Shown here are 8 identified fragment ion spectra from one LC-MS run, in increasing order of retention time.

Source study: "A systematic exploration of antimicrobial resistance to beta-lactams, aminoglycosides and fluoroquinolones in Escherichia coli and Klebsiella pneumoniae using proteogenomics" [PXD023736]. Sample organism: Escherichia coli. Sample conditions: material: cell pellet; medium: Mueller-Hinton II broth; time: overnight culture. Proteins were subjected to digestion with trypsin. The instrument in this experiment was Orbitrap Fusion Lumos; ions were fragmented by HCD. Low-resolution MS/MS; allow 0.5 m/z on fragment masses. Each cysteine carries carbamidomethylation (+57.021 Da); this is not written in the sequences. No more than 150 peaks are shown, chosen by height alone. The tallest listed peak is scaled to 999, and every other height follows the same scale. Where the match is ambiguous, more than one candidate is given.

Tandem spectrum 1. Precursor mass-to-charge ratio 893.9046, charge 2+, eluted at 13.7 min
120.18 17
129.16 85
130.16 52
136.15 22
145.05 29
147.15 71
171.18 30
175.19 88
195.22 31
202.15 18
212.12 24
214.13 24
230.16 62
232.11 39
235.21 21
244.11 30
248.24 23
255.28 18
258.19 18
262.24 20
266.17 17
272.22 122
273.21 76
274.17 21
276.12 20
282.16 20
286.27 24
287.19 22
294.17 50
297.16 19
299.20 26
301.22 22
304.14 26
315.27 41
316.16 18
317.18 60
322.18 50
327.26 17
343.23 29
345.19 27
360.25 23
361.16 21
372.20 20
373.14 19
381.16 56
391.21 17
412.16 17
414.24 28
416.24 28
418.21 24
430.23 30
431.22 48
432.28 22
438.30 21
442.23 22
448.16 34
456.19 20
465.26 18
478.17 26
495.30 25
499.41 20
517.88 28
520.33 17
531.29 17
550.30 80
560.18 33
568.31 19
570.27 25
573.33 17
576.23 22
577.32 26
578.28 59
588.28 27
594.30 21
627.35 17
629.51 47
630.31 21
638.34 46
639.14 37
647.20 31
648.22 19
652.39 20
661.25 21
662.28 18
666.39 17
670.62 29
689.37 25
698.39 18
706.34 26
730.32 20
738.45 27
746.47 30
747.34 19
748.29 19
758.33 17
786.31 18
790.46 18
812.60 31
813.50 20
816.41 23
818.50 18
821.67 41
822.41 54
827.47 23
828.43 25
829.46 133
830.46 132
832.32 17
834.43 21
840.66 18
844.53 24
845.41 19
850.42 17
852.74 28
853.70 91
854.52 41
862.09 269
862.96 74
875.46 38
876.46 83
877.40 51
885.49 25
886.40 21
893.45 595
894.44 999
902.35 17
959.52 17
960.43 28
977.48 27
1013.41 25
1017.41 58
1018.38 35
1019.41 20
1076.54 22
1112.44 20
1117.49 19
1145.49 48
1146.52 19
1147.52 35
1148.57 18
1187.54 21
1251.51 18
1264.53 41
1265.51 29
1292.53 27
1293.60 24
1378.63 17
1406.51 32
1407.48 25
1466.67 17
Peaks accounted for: 147.15 -> y1+ +K, 294.17 -> y2+ +M[Oxidation], 381.16 -> y3+ +S, 495.30 -> y4+ +N, 850.42 -> y15++, 145.05 -> b2+ +SG, 232.11 -> b3+ +S, 448.16 -> b5+ +TD, 576.23 -> b6+ +Q, 647.20 -> b7+ +A, 902.35 -> b9+ +VR, 1017.41 -> b10+ +D, 1145.49 -> b11+ +Q, 1292.53 -> b12+ +F, 129.16 -> y1-H2O+, 276.12 -> y2-H2O+, 478.17 -> y4-NH3+, 214.13 -> b3-H2O+, 430.23 -> b5-H2O+, 1117.49 -> a11+, 1264.53 -> a12+, 1378.63 -> a13+, 120.18 -> immonium F, 1018.38 -> b10+ iso1, 1146.52 -> b11+ iso1, 1293.60 -> b12+ iso1
Candidates, best first:
1) SGSTDQAVRDQFNSM[Oxidation]K [99%]
Mods: oxidation on M15
Backbone bonds with an ion: 13 of 15
Taxon: Escherichia coli

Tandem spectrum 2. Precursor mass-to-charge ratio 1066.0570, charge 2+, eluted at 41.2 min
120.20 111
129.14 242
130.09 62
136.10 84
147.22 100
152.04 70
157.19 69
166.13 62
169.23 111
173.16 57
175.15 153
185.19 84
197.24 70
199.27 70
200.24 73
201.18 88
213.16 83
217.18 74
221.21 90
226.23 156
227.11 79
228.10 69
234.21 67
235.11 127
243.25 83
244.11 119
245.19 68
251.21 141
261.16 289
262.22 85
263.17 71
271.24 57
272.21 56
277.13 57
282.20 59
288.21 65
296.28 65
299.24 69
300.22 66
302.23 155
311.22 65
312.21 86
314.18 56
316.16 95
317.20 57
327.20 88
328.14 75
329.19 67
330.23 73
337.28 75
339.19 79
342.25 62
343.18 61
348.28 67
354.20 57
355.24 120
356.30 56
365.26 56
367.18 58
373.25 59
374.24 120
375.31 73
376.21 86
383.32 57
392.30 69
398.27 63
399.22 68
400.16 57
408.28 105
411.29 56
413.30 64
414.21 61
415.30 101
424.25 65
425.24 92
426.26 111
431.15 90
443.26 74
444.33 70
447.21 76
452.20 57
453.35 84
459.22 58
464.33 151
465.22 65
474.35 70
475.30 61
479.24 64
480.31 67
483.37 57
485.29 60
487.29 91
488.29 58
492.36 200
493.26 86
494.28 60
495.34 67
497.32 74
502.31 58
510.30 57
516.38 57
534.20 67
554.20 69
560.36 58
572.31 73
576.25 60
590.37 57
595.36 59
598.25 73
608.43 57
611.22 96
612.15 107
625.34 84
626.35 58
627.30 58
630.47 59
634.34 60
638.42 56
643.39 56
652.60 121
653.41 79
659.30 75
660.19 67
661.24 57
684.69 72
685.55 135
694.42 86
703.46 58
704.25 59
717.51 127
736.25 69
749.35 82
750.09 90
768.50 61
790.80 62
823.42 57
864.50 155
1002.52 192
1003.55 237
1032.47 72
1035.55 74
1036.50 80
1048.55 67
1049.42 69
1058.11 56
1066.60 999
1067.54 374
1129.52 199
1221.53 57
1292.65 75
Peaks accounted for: 147.22 -> y1+ +K, 261.16 -> y2+ +N, 374.24 -> y3+ +I, 487.29 -> y4+ +L, 634.34 -> y5+ +F, 355.24 -> b3+ +KII, 492.36 -> b4+ +H, 736.25 -> b6+ +PM[Oxidation], 1035.55 -> b9+ +GEI, 1221.53 -> b11+ +DA, 129.14 -> y1-H2O+, 337.28 -> b3-H2O+, 474.35 -> b4-H2O+, 572.31 -> b5-NH3+, 327.20 -> a3+, 120.20 -> immonium F, 493.26 -> b4+ iso1
Candidates, best first:
1) KIIHPM[Oxidation]GEIDAM[Oxidation]EFLINK [90%]
Mods: oxidation on M6 and oxidation on M12
Backbone bonds with an ion: 10 of 17
Taxon: Escherichia coli

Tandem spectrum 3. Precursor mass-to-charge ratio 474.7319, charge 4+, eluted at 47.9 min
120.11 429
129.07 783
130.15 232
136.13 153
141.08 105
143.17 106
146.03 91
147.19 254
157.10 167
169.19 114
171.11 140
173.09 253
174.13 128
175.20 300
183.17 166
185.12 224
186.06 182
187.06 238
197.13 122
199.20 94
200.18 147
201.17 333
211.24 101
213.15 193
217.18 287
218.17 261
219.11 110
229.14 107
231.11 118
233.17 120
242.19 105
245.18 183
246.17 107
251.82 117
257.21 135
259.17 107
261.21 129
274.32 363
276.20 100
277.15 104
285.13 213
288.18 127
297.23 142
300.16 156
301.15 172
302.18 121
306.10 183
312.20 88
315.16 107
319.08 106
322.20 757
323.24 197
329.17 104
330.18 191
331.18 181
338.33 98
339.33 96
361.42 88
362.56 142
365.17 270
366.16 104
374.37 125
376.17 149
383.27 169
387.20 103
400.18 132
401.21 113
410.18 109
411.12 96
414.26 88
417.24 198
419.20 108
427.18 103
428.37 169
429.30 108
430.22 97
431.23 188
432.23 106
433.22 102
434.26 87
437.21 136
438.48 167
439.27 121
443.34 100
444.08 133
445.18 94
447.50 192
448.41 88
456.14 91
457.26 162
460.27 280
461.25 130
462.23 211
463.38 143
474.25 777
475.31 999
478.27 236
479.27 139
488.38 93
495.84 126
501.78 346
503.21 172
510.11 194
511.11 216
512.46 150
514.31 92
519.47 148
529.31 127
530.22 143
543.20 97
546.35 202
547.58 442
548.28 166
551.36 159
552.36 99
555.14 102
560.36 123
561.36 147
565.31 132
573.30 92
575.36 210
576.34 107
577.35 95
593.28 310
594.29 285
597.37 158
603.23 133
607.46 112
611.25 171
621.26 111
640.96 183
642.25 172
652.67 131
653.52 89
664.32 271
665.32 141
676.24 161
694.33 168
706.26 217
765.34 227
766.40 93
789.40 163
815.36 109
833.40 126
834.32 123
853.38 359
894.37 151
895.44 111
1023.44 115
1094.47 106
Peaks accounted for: 147.19 -> y1+ +K, 365.17 -> y3+ +FA, 478.27 -> y4+ +L, 593.28 -> y5+ +D, 664.32 -> y6+ +A, 285.13 -> b2+ +HF, 400.18 -> b3+ +D, 676.24 -> b5+ +EM[Oxidation], 129.07 -> y1-H2O+, 460.27 -> y4-H2O+ or b7++, 120.11 -> immonium F, 665.32 -> y6+ iso1
Candidates, best first:
1) HFDEM[Oxidation]KDVTIADLFAK [90%]
Mods: oxidation on M5
Backbone bonds with an ion: 8 of 15
Taxon: Escherichia coli

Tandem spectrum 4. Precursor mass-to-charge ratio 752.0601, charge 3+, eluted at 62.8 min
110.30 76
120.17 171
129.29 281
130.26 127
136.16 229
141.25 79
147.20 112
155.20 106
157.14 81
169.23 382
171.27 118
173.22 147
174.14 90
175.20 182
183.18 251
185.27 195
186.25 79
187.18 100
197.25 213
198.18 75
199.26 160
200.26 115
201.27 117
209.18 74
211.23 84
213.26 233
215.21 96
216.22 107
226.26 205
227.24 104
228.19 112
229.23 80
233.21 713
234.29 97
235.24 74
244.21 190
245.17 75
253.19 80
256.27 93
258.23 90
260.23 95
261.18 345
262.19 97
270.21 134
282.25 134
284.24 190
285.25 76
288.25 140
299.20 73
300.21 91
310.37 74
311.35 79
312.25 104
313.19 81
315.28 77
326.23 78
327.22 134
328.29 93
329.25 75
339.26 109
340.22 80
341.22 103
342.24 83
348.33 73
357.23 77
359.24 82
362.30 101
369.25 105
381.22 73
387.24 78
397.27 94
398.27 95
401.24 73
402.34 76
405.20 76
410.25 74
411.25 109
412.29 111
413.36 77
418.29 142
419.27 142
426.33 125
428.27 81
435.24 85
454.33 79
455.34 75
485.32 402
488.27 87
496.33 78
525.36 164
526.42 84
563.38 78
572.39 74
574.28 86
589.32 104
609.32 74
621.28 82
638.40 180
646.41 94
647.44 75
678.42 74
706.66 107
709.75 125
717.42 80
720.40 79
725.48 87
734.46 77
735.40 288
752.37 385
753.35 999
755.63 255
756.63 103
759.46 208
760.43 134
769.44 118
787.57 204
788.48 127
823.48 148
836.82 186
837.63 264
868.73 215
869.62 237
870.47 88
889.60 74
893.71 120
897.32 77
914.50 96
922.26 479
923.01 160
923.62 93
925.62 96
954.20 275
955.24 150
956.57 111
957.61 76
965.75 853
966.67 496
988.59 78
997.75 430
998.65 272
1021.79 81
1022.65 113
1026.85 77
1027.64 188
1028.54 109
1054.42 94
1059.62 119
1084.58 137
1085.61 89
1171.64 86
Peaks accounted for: 175.20 -> y1+ +R, 435.24 -> y3+ +PY, 563.38 -> y4+ +Q, 823.48 -> y6+ +LM[Oxidation], 787.57 -> y13++, 925.62 -> y15++ +LY, 954.20 -> y16++ +G, 997.75 -> y17++ +S, 261.18 -> b2+ +M[Oxidation]L, 405.20 -> b4+ +SG, 233.21 -> a2+, 136.16 -> immonium Y
Candidates, best first:
1) M[Oxidation]LSGLYGVLRPLDLM[Oxidation]QPYR [99%]
Mods: oxidation on M1 and oxidation on M15
Backbone bonds with an ion: 8 of 18
Taxon: Escherichia coli

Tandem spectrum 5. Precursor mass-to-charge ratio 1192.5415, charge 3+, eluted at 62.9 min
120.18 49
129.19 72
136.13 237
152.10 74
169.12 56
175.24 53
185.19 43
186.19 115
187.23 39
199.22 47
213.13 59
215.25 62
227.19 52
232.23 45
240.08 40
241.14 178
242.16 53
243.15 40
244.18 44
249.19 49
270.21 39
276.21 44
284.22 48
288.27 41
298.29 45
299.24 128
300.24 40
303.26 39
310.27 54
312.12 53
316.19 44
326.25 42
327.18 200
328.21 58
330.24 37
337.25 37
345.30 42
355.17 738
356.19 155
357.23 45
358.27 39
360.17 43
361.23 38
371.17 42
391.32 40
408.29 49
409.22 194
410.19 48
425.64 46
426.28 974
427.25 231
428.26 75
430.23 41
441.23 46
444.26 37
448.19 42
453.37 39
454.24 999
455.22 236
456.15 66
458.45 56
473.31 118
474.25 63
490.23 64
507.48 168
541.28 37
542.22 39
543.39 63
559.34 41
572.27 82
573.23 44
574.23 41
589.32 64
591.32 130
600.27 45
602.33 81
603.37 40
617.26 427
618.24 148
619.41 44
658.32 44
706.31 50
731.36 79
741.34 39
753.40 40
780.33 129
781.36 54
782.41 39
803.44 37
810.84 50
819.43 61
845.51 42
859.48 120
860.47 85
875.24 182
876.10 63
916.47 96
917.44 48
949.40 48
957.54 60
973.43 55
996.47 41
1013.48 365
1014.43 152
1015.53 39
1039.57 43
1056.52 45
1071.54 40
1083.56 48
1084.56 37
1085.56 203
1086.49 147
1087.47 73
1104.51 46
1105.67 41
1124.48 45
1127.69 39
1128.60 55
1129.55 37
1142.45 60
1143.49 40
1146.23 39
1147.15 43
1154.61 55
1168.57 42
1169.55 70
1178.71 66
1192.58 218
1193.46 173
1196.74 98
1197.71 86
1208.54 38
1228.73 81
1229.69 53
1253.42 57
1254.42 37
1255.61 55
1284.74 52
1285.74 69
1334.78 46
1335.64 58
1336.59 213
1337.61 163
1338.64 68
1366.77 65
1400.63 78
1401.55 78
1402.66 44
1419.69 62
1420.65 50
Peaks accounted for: 303.26 -> y2+ +RK, 473.31 -> y4+ +GI, 602.33 -> y5+ +E, 731.36 -> y6+ +E, 859.48 -> y8+ +GA, 1085.56 -> y10+ +PE, 1400.63 -> y13+ +PAM[Oxidation], 241.14 -> b2+ +[Gln->pyro-Glu]-QE, 355.17 -> b3+ +N, 454.24 -> b4+ +V, 617.26 -> b5+ +Y, 780.33 -> b6+ +Y, 1056.52 -> b8+ +YI, 600.27 -> b5-NH3+, 213.13 -> a2+, 327.18 -> a3+, 426.28 -> a4+, 136.13 -> immonium Y, 356.19 -> b3+ iso1, 455.22 -> b4+ iso1, 603.37 -> y5+ iso1, 618.24 -> b5+ iso1, 781.36 -> b6+ iso1, 860.47 -> y8+ iso1, 1086.49 -> y10+ iso1, 1401.55 -> y13+ iso1
Candidates, best first:
1) [Gln->pyro-Glu]-QENVYYYITTLNENYHM[Oxidation]PAM[Oxidation]PEGAEEGIRK [90%]
Mods: cyclisation to pyroglutamate on the N-terminus, oxidation on M17 and oxidation on M20
Backbone bonds with an ion: 13 of 29
Taxon: Escherichia coli

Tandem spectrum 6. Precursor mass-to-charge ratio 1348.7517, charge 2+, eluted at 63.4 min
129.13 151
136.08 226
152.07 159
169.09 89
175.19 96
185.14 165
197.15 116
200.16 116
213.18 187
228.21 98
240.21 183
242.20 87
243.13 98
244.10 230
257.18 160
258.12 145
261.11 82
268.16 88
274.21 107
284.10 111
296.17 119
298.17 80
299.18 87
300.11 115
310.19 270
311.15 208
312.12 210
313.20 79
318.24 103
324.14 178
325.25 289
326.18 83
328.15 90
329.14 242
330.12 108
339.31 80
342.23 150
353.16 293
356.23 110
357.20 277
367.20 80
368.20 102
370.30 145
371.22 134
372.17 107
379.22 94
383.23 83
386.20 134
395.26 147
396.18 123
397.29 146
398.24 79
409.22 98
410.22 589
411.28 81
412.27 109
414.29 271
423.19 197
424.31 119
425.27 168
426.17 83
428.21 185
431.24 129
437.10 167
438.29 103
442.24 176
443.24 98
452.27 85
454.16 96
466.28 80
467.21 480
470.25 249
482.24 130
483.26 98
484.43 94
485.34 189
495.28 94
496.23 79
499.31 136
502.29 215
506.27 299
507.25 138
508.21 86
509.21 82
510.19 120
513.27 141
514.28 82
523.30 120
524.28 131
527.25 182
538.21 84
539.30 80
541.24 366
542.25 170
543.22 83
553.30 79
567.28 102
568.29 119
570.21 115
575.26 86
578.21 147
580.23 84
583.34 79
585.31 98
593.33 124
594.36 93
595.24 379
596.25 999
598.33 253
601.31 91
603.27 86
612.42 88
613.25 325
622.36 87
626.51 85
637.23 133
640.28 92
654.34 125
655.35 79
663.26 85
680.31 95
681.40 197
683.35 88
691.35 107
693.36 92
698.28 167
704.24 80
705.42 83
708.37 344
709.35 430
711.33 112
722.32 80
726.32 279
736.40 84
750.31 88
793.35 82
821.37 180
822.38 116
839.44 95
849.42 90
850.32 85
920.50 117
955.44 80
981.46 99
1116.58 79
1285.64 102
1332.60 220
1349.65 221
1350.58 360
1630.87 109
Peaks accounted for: 310.19 -> y2+ +YK, 409.22 -> y3+ +V, 506.27 -> y4+ +P, 593.33 -> y5+ +S, 849.42 -> y7+ +QQ, 920.50 -> y8+ +A, 1332.60 -> y12+, 213.18 -> b2+ +VI, 342.23 -> b3+ +E, 470.25 -> b4+ +Q, 541.24 -> b5+ +A, 654.34 -> b6+ +I, 575.26 -> y5-H2O+, 704.24 -> y6-NH3+, 324.14 -> b3-H2O+, 452.27 -> b4-H2O+, 523.30 -> b5-H2O+, 524.28 -> b5-NH3+, 185.14 -> a2+, 442.24 -> a4+, 513.27 -> a5+, 136.08 -> immonium Y, 507.25 -> y4+ iso1, 542.25 -> b5+ iso1
Candidates, best first:
1) VIEQAIKDGIPLSVIEAAQQSPVYK [90%]
Mods: none
Backbone bonds with an ion: 12 of 24
Taxon: Escherichia coli

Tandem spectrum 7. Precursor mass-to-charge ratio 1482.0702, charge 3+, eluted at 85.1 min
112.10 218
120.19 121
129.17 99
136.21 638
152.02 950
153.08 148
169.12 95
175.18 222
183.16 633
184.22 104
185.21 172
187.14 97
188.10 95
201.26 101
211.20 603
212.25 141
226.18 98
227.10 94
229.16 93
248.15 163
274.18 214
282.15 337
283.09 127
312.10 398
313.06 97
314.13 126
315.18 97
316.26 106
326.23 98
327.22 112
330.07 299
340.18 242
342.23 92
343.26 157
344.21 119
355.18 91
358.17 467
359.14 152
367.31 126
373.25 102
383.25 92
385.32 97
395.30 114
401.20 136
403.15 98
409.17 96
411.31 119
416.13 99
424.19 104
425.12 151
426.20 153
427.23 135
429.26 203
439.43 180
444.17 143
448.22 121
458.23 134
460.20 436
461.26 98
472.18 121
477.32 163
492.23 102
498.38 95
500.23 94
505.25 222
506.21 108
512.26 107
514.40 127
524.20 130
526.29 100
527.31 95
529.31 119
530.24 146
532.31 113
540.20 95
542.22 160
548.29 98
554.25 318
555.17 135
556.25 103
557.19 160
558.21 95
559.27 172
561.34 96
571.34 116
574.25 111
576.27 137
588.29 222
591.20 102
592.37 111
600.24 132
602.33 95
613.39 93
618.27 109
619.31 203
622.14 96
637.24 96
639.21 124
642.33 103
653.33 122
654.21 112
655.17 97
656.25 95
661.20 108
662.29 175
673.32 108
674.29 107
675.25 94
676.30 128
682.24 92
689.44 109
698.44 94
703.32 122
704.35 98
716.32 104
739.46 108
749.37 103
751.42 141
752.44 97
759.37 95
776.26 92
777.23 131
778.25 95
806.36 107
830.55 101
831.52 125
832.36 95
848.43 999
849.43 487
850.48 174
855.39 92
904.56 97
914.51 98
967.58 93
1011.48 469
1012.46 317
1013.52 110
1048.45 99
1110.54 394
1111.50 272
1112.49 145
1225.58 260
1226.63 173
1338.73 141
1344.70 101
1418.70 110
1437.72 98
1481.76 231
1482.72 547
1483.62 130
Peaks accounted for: 175.18 -> y1+ +R, 274.18 -> y2+ +V, 403.15 -> y3+ +E, 460.20 -> y4+ +G, 588.29 -> y5+ +K, 751.42 -> y6+ +Y, 848.43 -> y7+ +P, 1011.48 -> y8+ +Y, 1110.54 -> y9+ +V, 1225.58 -> y10+ +D, 1338.73 -> y11+ +I, 1437.72 -> y12+ +V, 282.15 -> b3+ +IAP, 395.30 -> b4+ +I, 542.22 -> b5+ +F, 689.44 -> b6+ +F, 120.19 -> immonium F, 136.21 -> immonium Y, 461.26 -> y4+ iso1, 849.43 -> y7+ iso1, 1012.46 -> y8+ iso1, 1111.50 -> y9+ iso1, 1226.63 -> y10+ iso1
Candidates, best first:
1) IAPIFFNTM[Oxidation]EDAGALPIEVDVSNLNM[Oxidation]GDVIDVYPYKGEVR [90%]
Mods: oxidation on M9 and oxidation on M26
Backbone bonds with an ion: 16 of 39
Taxon: Escherichia coli

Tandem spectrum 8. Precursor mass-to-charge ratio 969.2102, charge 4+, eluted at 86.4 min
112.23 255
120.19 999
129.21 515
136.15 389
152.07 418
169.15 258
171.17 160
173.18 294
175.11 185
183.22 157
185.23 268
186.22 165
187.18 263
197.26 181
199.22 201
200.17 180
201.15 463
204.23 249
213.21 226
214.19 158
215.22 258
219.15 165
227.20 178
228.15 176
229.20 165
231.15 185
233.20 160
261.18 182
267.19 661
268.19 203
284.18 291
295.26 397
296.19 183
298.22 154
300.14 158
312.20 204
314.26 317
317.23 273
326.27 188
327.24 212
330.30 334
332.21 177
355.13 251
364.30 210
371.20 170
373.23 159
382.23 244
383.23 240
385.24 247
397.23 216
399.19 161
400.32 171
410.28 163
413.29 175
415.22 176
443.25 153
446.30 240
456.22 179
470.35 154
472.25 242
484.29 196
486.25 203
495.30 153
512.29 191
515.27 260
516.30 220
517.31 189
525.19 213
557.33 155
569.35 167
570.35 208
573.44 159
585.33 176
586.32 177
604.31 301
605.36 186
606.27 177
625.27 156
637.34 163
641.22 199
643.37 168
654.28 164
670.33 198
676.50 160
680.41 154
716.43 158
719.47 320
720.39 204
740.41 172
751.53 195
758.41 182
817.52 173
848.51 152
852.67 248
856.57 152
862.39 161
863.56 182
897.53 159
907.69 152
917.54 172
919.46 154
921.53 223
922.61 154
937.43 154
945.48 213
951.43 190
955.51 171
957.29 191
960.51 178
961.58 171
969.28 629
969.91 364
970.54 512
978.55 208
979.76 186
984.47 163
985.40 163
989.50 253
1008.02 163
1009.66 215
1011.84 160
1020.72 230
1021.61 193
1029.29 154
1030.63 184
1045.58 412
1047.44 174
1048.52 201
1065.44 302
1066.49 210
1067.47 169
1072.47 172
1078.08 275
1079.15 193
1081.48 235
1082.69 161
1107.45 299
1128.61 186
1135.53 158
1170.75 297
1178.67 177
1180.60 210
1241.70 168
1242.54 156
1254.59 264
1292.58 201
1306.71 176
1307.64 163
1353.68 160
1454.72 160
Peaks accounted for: 204.23 -> y2+ +GK, 317.23 -> y3+ +L, 446.30 -> y4+ +E, 604.31 -> y6+ +SA, 719.47 -> y7+ +D, 978.55 -> y9+ +CV, 1065.44 -> y10+ +S, 1178.67 -> y11+ +I, 295.26 -> b2+ +FF, 382.23 -> b3+ +S, 495.30 -> b4+ +I, 1009.66 -> b9+, 1292.58 -> b12+ +PDA, 129.21 -> y1-H2O+, 267.19 -> a2+, 120.19 -> immonium F, 1066.49 -> y10+ iso1
Candidates, best first:
1) FFSIDGTKLPDAVEEAIEAEM[Oxidation]EKEISCVDSAELGK [90%]
Mods: oxidation on M21
Backbone bonds with an ion: 13 of 34
Taxon: Escherichia coli